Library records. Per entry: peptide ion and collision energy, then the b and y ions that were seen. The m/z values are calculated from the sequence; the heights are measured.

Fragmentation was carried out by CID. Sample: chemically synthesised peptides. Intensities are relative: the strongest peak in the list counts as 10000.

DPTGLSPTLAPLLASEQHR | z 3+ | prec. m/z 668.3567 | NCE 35
314.135 = 300 b3; 371.156 = 300 b4; 440.236 = 200 y3; 484.240 = 1600 b5; 561.307 = 1700 y10 2+
569.279 = 300 y4; 571.272 = 1300 b6; 617.849 = 200 y11 2+; 656.311 = 1300 y5; 716.899 = 6401 y13 2+
727.348 = 600 y6; 760.415 = 10000 y14 2+; 816.957 = 2400 y15 2+; 840.432 = 200 y7; 845.468 = 5801 y16 2+
882.457 = 200 b9; 895.992 = 2100 y17 2+; 953.516 = 400 y8; 1050.569 = 1000 y9; 1121.606 = 200 y10
1163.631 = 100 b12

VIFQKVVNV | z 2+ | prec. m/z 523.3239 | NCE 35
213.160 = 2900 b2; 232.129 = 2200 y2; 331.198 = 900 y3; 360.228 = 500 b3; 407.763 = 200 b7 2+
417.248 = 6299 y7 2+; 430.266 = 300 y4; 464.784 = 5601 b8 2+; 473.790 = 500 y8 2+; 488.287 = 700 b4
558.361 = 1200 y5; 616.382 = 400 b5; 686.420 = 1100 y6; 715.450 = 1100 b6; 814.519 = 4500 b7
833.488 = 10000 y7; 928.561 = 700 b8; 946.572 = 200 y8

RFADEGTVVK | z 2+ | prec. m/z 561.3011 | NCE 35
246.181 = 2100 y2; 345.250 = 500 y3; 375.214 = 300 b3; 389.180 = 500 b7 2+; 438.714 = 300 b8 2+
446.297 = 200 y4; 488.248 = 400 b9 2+; 490.241 = 10000 b4; 503.319 = 1801 y5; 619.283 = 1899 b5
632.361 = 7002 y6; 676.305 = 500 b6; 747.388 = 100 y7; 777.353 = 3101 b7; 818.425 = 200 y8
876.421 = 8599 b8; 965.494 = 600 y9; 975.489 = 6401 b9

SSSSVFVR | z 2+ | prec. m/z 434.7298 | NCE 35
175.119 = 5186 y1; 274.187 = 1111 y2; 349.135 = 741 b4; 421.256 = 10000 y3; 448.204 = 2593 b5
520.324 = 2964 y4; 595.272 = 370 b6; 607.356 = 2964 y5; 694.388 = 10000 y6

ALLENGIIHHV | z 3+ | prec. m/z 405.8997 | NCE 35
185.128 = 900 b2; 298.213 = 100 b3; 395.222 = 200 y7 2+; 459.743 = 800 y8 2+; 505.288 = 200 y4
516.285 = 10000 y9 2+; 572.827 = 300 y10 2+

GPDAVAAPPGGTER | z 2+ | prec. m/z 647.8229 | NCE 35
270.108 = 300 b3; 341.146 = 400 b4; 440.214 = 1200 b5; 511.251 = 1300 b6; 519.252 = 100 y5
582.288 = 6001 b7; 616.305 = 400 y6; 619.312 = 200 y13 2+; 679.341 = 100 b8; 713.358 = 10000 y7
784.395 = 2600 y8; 855.432 = 3601 y9; 954.500 = 600 y10

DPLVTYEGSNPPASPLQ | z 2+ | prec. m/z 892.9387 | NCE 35
260.160 = 200 y2; 326.171 = 300 b3; 357.213 = 2100 y3; 425.239 = 500 b4; 444.245 = 1100 y4
526.287 = 300 b5; 612.335 = 200 y6; 689.350 = 400 b6; 709.388 = 10000 y7; 818.393 = 1600 b7
823.431 = 1100 y8; 875.415 = 3101 b8; 910.463 = 300 y9; 962.447 = 900 b9; 967.484 = 1100 y10
1076.490 = 6299 b10; 1096.527 = 900 y11; 1173.542 = 300 b11; 1259.590 = 300 y12; 1341.632 = 1801 b13
1360.638 = 1000 y13; 1428.664 = 3701 b14; 1525.717 = 800 b15; 1638.801 = 600 b16

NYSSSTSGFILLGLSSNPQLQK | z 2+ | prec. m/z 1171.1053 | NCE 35
388.255 = 400 y3; 452.178 = 100 b4; 516.314 = 100 y4; 613.367 = 3301 y5; 640.257 = 200 b6
649.377 = 100 y12 2+; 727.289 = 1500 b7; 779.454 = 300 y14 2+; 814.442 = 2000 y7; 851.480 = 200 y16 2+
901.474 = 4800 y8; 902.004 = 1100 y17 2+; 931.379 = 600 b9; 989.036 = 200 y19 2+; 1014.558 = 1700 y9
1032.552 = 400 y20 2+; 1044.463 = 1300 b10; 1071.579 = 10000 y10; 1114.084 = 700 y21 2+; 1157.547 = 1100 b11
1184.663 = 3201 y11; 1270.631 = 2800 b12; 1297.747 = 4800 y12; 1327.653 = 700 b13; 1410.832 = 1899 y13
1440.737 = 2100 b14; 1527.769 = 1200 b15; 1557.900 = 700 y14; 1614.921 = 1600 y15; 1701.953 = 700 y16
1728.844 = 1300 b17; 1803.001 = 300 y17; 1890.033 = 400 y18; 1953.955 = 300 b19

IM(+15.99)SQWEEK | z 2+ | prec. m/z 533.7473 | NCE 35
261.127 = 1300 b2; 276.155 = 700 y2; 348.159 = 200 b3; 405.198 = 400 y3; 476.217 = 300 b4
477.205 = 1200 y7 2+; 591.277 = 700 y4; 662.297 = 300 b5; 719.336 = 500 y5; 791.339 = 600 b6
806.368 = 10000 y6; 920.382 = 400 b7; 953.403 = 1100 y7

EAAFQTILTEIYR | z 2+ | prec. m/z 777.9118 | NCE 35
272.124 = 300 b3; 338.182 = 1700 y2; 397.724 = 100 y6 2+; 419.193 = 400 b4; 451.266 = 1801 y3
547.251 = 700 b5; 568.819 = 200 y9 2+; 580.309 = 3301 y4; 642.353 = 1500 y10 2+; 648.299 = 500 b6
677.872 = 300 y11 2+; 681.357 = 6602 y5; 761.383 = 1600 b7; 794.441 = 10000 y6; 874.467 = 1000 b8
907.525 = 3999 y7; 975.515 = 600 b9; 1008.572 = 6401 y8; 1104.557 = 500 b10; 1136.631 = 3401 y9
1217.641 = 700 b11; 1283.699 = 1200 y10; 1354.737 = 300 y11; 1380.705 = 300 b12